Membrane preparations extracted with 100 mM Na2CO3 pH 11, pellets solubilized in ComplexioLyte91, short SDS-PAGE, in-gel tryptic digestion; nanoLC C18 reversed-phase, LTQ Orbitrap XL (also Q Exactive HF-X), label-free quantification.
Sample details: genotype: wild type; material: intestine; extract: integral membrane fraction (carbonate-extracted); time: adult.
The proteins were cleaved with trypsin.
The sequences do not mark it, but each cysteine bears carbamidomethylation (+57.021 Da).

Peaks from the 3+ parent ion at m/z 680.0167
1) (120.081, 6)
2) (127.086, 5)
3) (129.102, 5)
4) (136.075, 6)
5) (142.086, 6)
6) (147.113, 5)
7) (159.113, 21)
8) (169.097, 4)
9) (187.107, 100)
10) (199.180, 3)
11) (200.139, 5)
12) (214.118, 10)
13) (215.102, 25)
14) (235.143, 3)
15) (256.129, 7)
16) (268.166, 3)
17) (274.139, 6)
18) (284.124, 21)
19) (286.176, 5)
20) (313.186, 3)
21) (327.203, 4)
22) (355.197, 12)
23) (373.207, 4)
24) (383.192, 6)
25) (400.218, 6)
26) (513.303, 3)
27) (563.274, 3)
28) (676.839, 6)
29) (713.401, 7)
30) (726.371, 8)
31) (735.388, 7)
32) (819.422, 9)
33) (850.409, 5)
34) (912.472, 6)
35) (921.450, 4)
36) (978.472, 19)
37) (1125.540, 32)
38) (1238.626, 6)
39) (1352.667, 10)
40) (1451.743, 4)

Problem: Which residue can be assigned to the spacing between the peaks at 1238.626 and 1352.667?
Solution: The spacing comes out at 114.041. That corresponds to asparagine (N), residue mass 114.043.

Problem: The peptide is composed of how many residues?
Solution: Residues: 19.

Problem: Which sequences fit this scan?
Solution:
1. DVSVSVVNIFGADTKETEK, secure, 99%

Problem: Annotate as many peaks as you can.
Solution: y1 at 147.113, y6 at 735.388, y7 at 850.409, y8 at 921.450, y9 at 978.472, y10 at 1125.540, y10++ at 563.274, y11 at 1238.626, y12 at 1352.667, y12++ at 676.839, y13 at 1451.743, y13++ at 726.371, y15++ at 819.422, y17++ at 912.472, b2 at 215.102, y1-H2O at 129.102, b3-H2O at 284.124, b4-H2O at 383.192, a2 at 187.107, a3 at 274.139, int VN at 214.118, int VSV-H2O at 268.166, int VSV at 286.176, int VVN at 313.186, int VNI at 327.203, int VSVS at 373.207, int SVVN at 400.218, imm. F at 120.081

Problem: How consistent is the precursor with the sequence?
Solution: We calculate m/z 680.0161, so the error is +0.8 ppm.

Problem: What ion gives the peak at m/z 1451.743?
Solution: m/z 1451.743 is identified as y13, representing the last 13 residues (VNIFGADTKETEK), charge 1+.